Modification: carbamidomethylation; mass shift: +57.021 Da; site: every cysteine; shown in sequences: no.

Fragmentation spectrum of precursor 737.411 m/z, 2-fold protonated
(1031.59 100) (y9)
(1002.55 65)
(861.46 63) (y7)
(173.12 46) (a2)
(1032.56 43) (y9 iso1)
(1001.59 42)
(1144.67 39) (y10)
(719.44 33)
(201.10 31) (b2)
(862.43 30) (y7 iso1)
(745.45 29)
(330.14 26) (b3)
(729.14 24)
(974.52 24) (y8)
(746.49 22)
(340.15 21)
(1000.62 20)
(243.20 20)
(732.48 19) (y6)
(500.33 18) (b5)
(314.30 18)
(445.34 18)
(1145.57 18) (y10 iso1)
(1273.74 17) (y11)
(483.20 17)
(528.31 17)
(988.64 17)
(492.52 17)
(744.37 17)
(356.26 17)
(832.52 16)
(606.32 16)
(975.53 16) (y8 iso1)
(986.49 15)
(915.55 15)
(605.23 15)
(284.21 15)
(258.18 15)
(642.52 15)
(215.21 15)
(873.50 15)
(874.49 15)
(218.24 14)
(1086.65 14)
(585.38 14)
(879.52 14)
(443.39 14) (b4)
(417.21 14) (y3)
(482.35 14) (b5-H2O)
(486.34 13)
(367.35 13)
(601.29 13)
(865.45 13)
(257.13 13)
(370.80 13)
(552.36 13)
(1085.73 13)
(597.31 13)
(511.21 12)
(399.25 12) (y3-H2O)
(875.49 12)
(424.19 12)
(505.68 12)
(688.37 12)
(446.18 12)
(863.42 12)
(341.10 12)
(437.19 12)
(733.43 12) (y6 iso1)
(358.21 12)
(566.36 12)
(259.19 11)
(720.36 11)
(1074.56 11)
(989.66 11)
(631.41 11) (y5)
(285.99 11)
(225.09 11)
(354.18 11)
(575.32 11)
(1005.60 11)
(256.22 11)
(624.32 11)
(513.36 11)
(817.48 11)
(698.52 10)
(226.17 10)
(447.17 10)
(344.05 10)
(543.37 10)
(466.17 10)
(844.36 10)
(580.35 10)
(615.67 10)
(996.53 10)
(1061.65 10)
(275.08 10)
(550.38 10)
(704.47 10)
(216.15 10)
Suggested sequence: SIELGLETLTIER
Conf.: 99%
Could also be: none in contention
Matched intensity: 32%; Bonds covered: 8 of 12

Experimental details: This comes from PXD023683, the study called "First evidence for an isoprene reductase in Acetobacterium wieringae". Pooled cell aggregates bead-beaten, 30 kDa filter washed, FASP with DTT/iodoacetamide and trypsin; nanoLC C18 30 min gradient, Orbitrap Fusion Lumos positive ESI data-dependent acquisition, label-free. The sample: organism: enrichment culture (Acetobacterium wieringae and Comamonas sp.); material: cells; medium: H2/bicarbonate minimal medium; treatment: isoprene; time: 10 days. Digestion of the proteins employed trypsin. Tandem mass spectra were obtained on Orbitrap Fusion Lumos by means of HCD fragmentation. The fragment scans are low resolution (about ±0.5 m/z).